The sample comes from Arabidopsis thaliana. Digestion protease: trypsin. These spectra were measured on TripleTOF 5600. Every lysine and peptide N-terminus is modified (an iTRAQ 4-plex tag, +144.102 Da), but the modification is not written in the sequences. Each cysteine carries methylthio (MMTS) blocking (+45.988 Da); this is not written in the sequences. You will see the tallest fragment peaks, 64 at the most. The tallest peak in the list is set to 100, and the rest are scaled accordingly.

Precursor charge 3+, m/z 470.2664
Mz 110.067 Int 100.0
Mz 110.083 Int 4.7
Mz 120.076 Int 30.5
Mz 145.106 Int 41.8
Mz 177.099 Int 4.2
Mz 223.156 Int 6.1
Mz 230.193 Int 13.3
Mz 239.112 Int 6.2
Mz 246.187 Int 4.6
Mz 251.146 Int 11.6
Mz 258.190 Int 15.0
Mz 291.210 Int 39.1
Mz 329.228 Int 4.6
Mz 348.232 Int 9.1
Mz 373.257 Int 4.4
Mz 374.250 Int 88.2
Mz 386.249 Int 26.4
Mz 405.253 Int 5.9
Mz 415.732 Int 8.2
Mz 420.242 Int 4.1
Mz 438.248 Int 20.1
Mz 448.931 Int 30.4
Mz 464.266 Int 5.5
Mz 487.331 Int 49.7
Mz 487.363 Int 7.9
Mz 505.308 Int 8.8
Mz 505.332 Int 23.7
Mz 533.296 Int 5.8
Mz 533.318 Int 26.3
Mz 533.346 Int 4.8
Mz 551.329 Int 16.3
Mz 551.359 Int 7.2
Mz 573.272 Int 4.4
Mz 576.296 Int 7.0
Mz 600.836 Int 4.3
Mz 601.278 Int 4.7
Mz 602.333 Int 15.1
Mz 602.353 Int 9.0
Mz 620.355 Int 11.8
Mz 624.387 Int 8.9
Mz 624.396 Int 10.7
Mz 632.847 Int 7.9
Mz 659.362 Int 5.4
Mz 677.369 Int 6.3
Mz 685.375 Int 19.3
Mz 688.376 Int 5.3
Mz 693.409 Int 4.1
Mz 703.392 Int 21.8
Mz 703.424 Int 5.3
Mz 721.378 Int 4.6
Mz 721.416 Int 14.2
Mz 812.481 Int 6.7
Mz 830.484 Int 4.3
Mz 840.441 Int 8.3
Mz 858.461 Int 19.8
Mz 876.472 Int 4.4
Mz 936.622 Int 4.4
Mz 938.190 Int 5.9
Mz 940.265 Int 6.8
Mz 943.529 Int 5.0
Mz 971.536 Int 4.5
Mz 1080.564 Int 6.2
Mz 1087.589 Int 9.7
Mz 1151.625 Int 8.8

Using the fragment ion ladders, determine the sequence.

With m/z 470.2664 and charge 3+, the precursor has a neutral mass of 1407.777 Da.

y-ion ladder, read starting at the C-terminus, from H2O plus a proton (19.018):
y1 291.210: +272.192 = K(+144.10)
y2 438.248: +147.038 = M(+15.99)
y3 551.329: +113.081 = L/I
y4 688.376: +137.047 = H
y6 876.472: +188.096 = a gap that may be S + T (this step gives no order)
y8 1080.564: +204.092 = a gap that may be F + G (this step gives no order)
MH+ minus the last y ion: 328.22 = a gap that may be A + L/I, after taking off the terminal +144.10 (this step gives no order)

b series, N-terminal residue first, counted from a proton (1.007):
b1 258.190: +257.183 = L/I with the terminal +144.10
b2 329.228: +71.038 = A
b3 386.249: +57.021 = G
b4 533.318: +147.069 = F
b5 620.355: +87.037 = S
b7 858.461: +238.106 = a gap that may be H + T (this step gives no order)
b8 971.536: +113.075 = L/I
Gap between the last b ion and the whole peptide (MH+, less water): 419.24 = a gap that may be K(+144.10) + M(+15.99) (this step gives no order)

Given the precursor mass, the b ion at 620.355 and the y ion at 688.376 break bonds that are 101.06 apart: T

The match is the peptide IAGFSTHLM[+15.9949]K. Its calculated mass is 1407.779 Da. The ladders do not distinguish L from I.

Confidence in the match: 99%
Ions assigned:
- a(1), 230.193
- b(1), 258.190
- y(1), 291.210
- b(2), 329.228
- y(2)-CH4SO, 374.250
- b(3), 386.249
- y(2), 438.248
- p-CH4SO+++, 448.931
- p-H2O+++, 464.266
- y(3)-CH4SO, 487.331
- b(4), 533.318
- y(3), 551.329
- y(9)++, 576.296
- b(5)-H2O, 602.333
- b(5), 620.355
- y(4)-CH4SO, 624.387
- y(4), 688.376
- b(6)-H2O, 703.392
- b(7)-H2O, 840.441
- b(7), 858.461
- y(6), 876.472
- b(8), 971.536
- y(8), 1080.564
- y(9)-CH4SO, 1087.589